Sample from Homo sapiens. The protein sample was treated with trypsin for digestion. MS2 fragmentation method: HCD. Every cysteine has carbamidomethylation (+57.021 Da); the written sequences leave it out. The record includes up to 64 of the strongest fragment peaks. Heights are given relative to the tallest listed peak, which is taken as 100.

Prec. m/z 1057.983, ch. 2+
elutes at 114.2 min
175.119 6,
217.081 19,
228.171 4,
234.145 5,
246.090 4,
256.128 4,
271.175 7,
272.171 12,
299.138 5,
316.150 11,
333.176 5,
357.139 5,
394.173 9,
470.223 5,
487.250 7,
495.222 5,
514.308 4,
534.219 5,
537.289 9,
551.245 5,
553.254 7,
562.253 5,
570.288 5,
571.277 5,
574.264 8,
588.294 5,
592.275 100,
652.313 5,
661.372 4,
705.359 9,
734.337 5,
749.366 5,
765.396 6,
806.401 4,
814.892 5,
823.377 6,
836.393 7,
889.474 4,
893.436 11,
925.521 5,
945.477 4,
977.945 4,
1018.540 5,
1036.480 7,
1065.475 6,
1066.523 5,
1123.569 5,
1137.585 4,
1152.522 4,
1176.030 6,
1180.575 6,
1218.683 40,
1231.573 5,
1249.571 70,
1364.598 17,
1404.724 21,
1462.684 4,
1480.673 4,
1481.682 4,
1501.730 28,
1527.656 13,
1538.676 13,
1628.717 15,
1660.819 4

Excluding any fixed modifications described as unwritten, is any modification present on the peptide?
Yes. The peptide carries the following: carbamylation on K4.

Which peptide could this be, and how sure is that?
SEVK[+43.0058]TYDPSGDSTLPTCSK
Reliability: strong, 95%
Also possible: n/a

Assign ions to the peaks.
b2 = 217.081; y2 = 234.145; internal VK[+43.0058] = 271.175; b3 = 316.150; internal DPSG = 357.139; y3 = 394.173; b4-NH3 = 470.223; b4 = 487.250; y4 = 495.222; internal K[+43.0058]TYD = 551.245; b5-H2O = 570.288; b5-NH3 = 571.277; y5-H2O = 574.264; b5 = 588.294; y5 = 592.275; y6 = 705.359; b6-NH3 = 734.337; y7 = 806.401; y8 = 893.436; y10 = 1065.475; y11 = 1152.522; y12-H2O = 1231.573; y12 = 1249.571; y13 = 1364.598; y14 = 1527.656; y15 = 1628.717

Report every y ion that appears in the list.
y2, y3, y4, y5, y6, y7, y8, y10, y11, y12, y13, y14 and y15.